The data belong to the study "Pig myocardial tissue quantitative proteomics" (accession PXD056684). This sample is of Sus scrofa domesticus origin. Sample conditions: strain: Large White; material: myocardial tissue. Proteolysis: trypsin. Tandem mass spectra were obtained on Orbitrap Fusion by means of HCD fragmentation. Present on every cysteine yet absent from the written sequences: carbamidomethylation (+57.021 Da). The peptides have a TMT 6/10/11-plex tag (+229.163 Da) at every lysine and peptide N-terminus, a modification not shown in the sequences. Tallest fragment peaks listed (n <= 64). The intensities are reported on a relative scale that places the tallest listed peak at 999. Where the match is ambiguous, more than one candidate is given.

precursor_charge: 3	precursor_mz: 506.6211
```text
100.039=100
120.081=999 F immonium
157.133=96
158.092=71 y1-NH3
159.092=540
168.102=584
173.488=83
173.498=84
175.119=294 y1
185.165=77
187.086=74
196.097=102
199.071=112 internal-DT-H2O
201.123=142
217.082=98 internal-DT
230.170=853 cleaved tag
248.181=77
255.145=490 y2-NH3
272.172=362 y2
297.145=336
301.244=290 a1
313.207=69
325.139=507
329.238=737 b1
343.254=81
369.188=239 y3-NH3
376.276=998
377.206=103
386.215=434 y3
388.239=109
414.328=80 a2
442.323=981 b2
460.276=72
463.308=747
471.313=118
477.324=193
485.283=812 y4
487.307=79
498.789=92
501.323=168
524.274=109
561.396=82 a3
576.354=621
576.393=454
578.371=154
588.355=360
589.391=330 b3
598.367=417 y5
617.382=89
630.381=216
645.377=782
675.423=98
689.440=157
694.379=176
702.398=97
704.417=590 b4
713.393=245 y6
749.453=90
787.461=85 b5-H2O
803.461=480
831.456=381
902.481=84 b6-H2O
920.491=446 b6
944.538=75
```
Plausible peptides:
1) VLFDTDLVNPR, very high
PTMs: only the fixed ones; Molecular formula: C66[13C]4H113N16[15N]O20; Monoisotopic mass: 1516.8452 Da; Precursor error: -2.5 ppm; Explained intensity: 48%; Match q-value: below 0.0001; Neutral mass: 1516.841 Da
Likely also present: GTLSGWILSK (3+), giving y1 376.28, b2 388.24, y2 463.31, b3 501.32, y3 576.39, b4 588.36, b5 645.38, b6 831.46, b7 944.54